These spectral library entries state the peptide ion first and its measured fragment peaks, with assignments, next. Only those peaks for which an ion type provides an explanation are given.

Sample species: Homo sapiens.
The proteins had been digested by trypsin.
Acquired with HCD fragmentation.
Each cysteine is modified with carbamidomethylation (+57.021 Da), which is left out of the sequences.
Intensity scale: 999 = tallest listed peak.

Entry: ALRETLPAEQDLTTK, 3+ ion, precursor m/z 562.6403
147.114   72 (y(1));
248.162   77 (y(2));
349.207   102 (y(3));
391.234   96 (b(7)(2+));
501.762   371 (y(9)(2+));
541.228   78 (int PAEQD);
571.322   306 (b(5));
577.316   133 (y(5));
656.412   399 (a(6));
684.407   999 (b(6));
705.376   157 (y(6));
816.412   180 (y(7)-H2O);
834.422   367 (y(7));
852.498   154 (b(8));
905.460   303 (y(8));
1002.516   280 (y(9))
How sure: confident